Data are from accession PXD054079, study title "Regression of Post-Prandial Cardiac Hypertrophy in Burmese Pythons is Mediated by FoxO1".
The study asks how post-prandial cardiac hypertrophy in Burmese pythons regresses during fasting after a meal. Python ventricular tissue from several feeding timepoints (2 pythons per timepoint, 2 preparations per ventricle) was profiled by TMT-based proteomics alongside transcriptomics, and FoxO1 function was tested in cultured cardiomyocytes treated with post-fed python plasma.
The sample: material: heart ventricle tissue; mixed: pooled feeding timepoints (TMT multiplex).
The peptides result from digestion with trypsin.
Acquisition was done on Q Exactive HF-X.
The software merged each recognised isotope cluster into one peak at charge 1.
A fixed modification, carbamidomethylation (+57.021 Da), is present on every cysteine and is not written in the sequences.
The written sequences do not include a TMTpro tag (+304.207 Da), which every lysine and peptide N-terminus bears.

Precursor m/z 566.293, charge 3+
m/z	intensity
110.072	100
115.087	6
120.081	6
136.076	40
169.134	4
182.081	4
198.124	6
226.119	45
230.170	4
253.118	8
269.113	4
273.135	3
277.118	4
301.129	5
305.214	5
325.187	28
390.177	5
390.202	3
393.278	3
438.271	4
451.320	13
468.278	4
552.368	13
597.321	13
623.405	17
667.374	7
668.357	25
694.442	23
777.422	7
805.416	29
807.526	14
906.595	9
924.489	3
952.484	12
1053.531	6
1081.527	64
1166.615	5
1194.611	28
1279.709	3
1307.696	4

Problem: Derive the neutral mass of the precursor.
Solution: Mass (neutral) 1695.857 Da, computed as (m/z − 1.00728) × 3.

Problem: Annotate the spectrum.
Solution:
  253.118 y2 +YA
  390.177 y3 +H
  468.278 b1 +Y
  597.321 b2 +E
  668.357 b3 +A
  805.416 b4 +H
  952.484 b5 +F
  1081.527 b6 +E
  1194.611 b7 +L
  1307.696 b8 +L
  777.422 a4
  924.489 a5
  1053.531 a6
  1166.615 a7
  273.135 int HY-CO
  277.118 int FE
  301.129 int HY
  390.202 int FEL
  110.072 Imm-H
  120.081 Imm-F
  136.076 Imm-Y
  305.214 tag ion

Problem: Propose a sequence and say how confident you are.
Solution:
1) YEAHFELLHYA, very high

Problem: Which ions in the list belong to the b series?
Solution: b1, b2, b3, b4, b5, b6, b7 and b8.

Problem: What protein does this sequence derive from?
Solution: Myosin heavy chain, cardiac muscle isoform isoform X3 (LOC103050634, A0A9F2QWV4), residues 663 to 673.

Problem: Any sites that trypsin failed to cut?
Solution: No missed cleavages.